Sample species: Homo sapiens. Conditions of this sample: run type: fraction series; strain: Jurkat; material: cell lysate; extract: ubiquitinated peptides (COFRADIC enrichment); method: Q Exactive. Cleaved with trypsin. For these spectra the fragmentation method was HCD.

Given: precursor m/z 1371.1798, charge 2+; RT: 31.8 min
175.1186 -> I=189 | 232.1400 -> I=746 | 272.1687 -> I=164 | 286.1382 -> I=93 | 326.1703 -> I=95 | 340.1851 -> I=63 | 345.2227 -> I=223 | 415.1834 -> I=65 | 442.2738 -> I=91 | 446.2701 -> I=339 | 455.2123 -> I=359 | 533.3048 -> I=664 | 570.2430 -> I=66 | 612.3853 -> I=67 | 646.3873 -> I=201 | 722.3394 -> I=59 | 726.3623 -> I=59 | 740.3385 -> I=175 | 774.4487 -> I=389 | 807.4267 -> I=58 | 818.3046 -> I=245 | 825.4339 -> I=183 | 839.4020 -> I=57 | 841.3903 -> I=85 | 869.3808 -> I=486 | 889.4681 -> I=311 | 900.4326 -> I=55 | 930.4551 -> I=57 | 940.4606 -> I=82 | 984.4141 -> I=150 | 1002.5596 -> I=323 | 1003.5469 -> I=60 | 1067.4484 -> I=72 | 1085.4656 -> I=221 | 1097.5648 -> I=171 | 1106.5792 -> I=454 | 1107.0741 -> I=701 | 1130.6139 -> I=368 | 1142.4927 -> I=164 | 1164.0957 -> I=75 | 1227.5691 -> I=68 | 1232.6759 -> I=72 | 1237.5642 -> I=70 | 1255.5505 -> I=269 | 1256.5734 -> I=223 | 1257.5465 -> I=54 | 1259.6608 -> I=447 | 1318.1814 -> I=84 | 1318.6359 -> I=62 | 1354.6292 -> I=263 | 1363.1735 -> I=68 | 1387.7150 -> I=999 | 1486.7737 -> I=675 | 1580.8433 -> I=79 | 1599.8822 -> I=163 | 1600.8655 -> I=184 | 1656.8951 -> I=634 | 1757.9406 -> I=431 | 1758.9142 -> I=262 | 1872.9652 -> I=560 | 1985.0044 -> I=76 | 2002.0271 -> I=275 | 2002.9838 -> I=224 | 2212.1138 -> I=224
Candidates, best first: {"DGLEDPLEDTGLVQQ(deam)QLDQLSTIGR": 0.98}
Mods: deamidation on Q15
Precursor mass error: +1.7 ppm
Share of listed intensity explained: 83%
Backbone bonds with an ion: 21 of 24
Neutral mass: 2740.345 Da
Residues the ladder does not order: D1-L3, P6-L7
Assigned peaks:
y1	175.12
y2	232.14
b3	286.14
internal DPL	326.17
internal PLE	340.19
y3	345.22
b4	415.18
y4	446.27
internal LEDP	455.21
y5	533.30
y6	646.39
b7-18	722.34
b7	740.34
y7	774.45
a8	841.39
b8	869.38
y8	889.47
b9	984.41
y9	1002.56
b10-18	1067.45
b10	1085.47
y20-18^2	1097.56
y20^2	1106.58
y20^2 iso1	1107.07
y10	1130.61
b11	1142.49
y21^2	1164.10
a12	1227.57
b12-18	1237.56
b12	1255.55
y11	1259.66
b13	1354.63
y12	1387.72
y13	1486.77
y14	1599.88
y15	1656.90
y16	1757.94
y17	1872.97
y18-17	1985.00
y18	2002.03
y20	2212.11